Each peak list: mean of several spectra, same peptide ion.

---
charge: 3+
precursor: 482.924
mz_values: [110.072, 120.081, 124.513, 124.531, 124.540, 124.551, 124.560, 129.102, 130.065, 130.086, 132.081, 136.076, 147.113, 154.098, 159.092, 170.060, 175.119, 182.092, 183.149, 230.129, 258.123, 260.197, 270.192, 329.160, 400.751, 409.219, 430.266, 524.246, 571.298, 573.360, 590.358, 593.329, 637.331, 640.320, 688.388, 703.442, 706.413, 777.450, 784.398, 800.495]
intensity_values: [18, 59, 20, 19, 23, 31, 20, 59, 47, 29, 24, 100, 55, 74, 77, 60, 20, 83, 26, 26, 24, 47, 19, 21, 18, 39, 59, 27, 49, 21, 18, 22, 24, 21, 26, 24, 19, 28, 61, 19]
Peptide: RIWDSTDALELK
Conf.: 99%
Modifications: none; Calculated mass: 1445.7514 Da; Matched intensity: 28%; Bond coverage: 6 of 11; Organism: Escherichia coli
Peak assignments:
y1-H2O 129.102
y1-NH3 130.086
y1 147.113
immonium W 159.092
y2 260.197
b2 270.192
b4 571.298
y5 573.360
b5-H2O 640.320
y6 688.388

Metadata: Species sampled: Escherichia coli. The method of fragmentation was HCD.